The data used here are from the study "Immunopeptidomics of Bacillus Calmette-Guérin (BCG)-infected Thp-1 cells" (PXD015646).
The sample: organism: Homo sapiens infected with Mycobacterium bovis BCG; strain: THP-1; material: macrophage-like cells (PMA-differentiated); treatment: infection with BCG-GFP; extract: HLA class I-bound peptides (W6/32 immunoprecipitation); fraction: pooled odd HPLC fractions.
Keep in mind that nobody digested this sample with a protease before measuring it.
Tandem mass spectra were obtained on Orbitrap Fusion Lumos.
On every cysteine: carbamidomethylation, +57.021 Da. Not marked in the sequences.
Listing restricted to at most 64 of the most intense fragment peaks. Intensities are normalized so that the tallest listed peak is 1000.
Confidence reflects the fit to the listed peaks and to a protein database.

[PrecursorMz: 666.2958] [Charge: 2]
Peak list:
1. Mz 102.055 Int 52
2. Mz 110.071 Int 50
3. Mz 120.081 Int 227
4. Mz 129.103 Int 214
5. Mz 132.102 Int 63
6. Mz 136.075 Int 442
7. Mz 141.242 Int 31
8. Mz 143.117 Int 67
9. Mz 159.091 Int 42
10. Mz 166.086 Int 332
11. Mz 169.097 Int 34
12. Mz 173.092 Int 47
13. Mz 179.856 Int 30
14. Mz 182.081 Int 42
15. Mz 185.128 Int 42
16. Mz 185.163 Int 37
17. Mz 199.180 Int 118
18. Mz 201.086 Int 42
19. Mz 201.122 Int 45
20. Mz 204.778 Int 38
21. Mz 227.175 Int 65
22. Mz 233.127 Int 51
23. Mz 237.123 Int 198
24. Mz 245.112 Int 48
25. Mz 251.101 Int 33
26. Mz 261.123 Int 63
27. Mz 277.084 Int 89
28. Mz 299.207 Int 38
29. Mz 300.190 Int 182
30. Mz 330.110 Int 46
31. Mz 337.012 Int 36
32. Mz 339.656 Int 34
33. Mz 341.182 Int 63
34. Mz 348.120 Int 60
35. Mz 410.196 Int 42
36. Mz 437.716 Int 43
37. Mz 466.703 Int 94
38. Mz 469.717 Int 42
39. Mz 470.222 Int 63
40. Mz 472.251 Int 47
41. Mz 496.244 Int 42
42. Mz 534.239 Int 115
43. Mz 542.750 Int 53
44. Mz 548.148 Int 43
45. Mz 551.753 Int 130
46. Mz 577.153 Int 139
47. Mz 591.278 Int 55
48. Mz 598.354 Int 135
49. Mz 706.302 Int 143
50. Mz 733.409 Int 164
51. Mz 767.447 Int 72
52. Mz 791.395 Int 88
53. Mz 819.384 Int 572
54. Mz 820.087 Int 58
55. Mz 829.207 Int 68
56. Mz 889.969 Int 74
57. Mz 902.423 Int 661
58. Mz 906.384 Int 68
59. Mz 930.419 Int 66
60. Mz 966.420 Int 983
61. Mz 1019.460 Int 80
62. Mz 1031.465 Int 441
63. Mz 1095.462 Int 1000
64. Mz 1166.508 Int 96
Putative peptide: YPKDSDLM[Oxidation]EAF, 99%
Calculated monoisotopic mass: 1330.5751 Da | Matched intensity: 67% | Backbone bonds with an ion: 7 of 10 | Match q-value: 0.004 | Measured neutral mass: 1330.577 Da | Order taken from the database: Y1-P2, K3-S5
Peak labels: 1095.46 = b9, 966.42 = b8, 902.42 = b8-CH4SO, 819.38 = b7, 136.08 = immonium Y, 1031.47 = b9-CH4SO, 166.09 = y1, 120.08 = immonium F, 237.12 = y2, 706.30 = b6, 1166.51 = b10, 277.08 = int(M[Oxidation]E), 791.40 = a7, 261.12 = b2, 341.18 = int(PKD), 348.12 = int(M[Oxidation]EA), 591.28 = b5, 102.06 = immonium E, 233.13 = a2, 173.09 = int(EA-CO), 330.11 = int(M[Oxidation]EA-H2O), 201.09 = int(EA), 410.20 = b7^2